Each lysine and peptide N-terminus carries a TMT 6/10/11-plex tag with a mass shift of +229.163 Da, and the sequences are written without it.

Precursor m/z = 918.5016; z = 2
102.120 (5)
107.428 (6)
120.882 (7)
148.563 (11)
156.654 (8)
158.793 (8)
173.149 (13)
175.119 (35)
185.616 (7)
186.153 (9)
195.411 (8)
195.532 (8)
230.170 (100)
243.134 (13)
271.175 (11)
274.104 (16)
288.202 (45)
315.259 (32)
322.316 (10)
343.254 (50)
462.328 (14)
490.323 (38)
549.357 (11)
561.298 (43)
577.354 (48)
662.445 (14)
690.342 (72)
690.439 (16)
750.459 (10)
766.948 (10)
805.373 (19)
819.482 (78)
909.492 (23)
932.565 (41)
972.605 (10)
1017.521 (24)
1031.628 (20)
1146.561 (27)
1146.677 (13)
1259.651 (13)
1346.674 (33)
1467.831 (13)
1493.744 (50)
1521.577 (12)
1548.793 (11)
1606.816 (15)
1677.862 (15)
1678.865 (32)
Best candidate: LFSIELVDESGEIR
Reliability: high, 99%
Next best: none
Modified residues: only the fixed ones
Elemental formula: C79[13C]4H135N18[15N]O27
Monoisotopic mass: 1834.9879 Da
Precursor mass error: +0.4 ppm
Matched intensity: 80%
From protein: Replication protein A subunit (RPA1, A0A8P0TI45)
Residues: 229-242
Stretches of unproven order: S10-E12
Peak assignments: 230.17 intact tag; 819.48 b5; 690.34 y6; 1493.74 y13; 343.25 b1; 577.35 b3; 288.20 y2; 561.30 y5; 932.57 b6; 490.32 b2; 175.12 y1; 1346.67 y12; 315.26 a1; 1146.56 y10; 1017.52 y9; 909.49 prec-H2O²⁺; 1031.63 b7; 805.37 y7; 274.10 internal-ESG; 690.44 b4; 662.45 a4; 462.33 a2; 243.13 internal-IE; 1259.65 y11; 549.36 a3; 271.18 y2-NH3; 1548.79 b12

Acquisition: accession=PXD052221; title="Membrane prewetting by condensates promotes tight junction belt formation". Species of origin: Canis lupus familiaris. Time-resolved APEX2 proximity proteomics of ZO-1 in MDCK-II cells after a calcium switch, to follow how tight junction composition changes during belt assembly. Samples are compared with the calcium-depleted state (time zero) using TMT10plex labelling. Conditions of this sample: strain: MDCK-II. The digest was prepared with trypsin. Mass spectrometer used: Orbitrap Fusion Lumos.